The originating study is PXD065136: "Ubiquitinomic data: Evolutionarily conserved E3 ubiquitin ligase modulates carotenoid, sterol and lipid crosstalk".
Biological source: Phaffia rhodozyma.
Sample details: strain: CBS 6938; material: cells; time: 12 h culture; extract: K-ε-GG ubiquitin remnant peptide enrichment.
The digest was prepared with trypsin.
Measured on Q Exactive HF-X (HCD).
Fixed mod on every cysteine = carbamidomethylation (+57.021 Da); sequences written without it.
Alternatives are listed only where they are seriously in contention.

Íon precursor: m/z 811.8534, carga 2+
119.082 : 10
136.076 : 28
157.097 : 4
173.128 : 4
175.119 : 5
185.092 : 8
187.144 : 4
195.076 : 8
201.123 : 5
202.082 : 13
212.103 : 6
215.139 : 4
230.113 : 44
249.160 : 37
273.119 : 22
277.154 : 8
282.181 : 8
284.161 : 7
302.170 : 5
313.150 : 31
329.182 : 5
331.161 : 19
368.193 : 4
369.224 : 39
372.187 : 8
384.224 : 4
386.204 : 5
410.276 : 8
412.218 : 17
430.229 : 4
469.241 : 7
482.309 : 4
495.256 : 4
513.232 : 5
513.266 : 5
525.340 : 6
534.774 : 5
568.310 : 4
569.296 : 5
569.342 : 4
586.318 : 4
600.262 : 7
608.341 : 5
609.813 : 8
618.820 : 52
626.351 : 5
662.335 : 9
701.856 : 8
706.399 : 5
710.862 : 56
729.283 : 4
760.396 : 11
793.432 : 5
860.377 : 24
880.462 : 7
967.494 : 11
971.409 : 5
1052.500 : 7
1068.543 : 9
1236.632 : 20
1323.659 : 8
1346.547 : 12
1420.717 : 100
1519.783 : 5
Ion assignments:
y4 513.23
y5 600.26
y12 1346.55
b2 277.15
b8 860.38
y8-NH3 971.41
a2 249.16
Imm-Y 136.08
Candidate sequences: {"LYGGDEQPYSHDEL": 0.90}
Modifications: none
Theoretical neutral mass: 1621.6896 Da
Bond coverage: 4 of 13
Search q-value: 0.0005
Protein: non-chaperonin molecular chaperone ATPase (A0A0F7SXV6)
Precursor neutral mass: 1621.692 Da
Order not fixed by the main ion series: L1-Y2, G3-P8, H11-L14
Probably mixed in: TQTVTLNSAVPSPATSSSHSLPPR (3+, m/z 812.42): y1 175.12, b2 230.11, b3 331.16, y3 369.22, b4 430.23, y4 482.31, y5 569.34, y6 706.40, y7 793.43, y8 880.46, y9 967.49, y10 1068.54, y12 1236.63, y13 1323.66, y14 1420.72, y15 1519.78